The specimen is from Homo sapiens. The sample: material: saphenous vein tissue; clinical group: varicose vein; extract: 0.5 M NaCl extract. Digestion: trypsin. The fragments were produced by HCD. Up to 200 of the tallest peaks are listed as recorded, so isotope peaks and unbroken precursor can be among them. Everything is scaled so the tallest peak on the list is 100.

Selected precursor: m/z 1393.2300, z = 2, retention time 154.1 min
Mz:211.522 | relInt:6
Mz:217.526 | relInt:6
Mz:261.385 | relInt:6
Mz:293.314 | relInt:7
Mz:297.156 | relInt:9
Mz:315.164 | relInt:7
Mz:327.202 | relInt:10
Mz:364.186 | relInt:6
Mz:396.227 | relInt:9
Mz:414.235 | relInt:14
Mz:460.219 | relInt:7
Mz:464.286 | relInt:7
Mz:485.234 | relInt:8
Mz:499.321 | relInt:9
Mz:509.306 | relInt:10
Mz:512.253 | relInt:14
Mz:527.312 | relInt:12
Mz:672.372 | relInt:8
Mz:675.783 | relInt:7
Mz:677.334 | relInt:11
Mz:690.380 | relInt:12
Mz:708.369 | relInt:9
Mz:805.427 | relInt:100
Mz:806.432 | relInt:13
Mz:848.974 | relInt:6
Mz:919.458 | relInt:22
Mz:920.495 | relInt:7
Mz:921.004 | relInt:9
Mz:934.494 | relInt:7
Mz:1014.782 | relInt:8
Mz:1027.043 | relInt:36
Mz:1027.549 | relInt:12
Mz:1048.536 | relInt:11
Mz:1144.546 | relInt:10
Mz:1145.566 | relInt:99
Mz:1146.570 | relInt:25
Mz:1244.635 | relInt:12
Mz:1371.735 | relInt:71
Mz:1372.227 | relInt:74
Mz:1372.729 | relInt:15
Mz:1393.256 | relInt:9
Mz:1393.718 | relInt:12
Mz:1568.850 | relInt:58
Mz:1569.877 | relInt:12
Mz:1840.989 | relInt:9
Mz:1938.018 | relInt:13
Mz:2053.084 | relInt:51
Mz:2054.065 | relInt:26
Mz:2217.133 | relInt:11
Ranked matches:
#1 LVNSLYPDGSK(+43.01)PVKVPENPPSMVFK: more likely than not, 75%
#2 (+43.01)-LVNSLYPDGSKPVKVPENPPSMVFK: less likely, 15%
Too few site-determining ions to place the modification firmly.
Protein: Transgelin (TAGLN, Q01995); Protein positions: 65-89; Observed mass: 2784.445 Da
Marked peaks, assuming the first:
* 708.369 = y6
* 805.427 = y7
* 919.458 = y8
* 1145.566 = y10
* 1244.635 = y11
* 1568.850 = y14
* 1048.536 = y19 2+
* 327.202 = b3
* 414.235 = b4
* 527.312 = b5
* 690.380 = b6
* 396.227 = b4-H2O
* 509.306 = b5-H2O
* 672.372 = b6-H2O
* 499.321 = a5
* 297.156 = int NSL-H2O
* 315.164 = int NSL
* 364.186 = int SLY
* 512.253 = int PPSMV
* 806.432 = y7 M+1
* 1146.570 = y10 M+1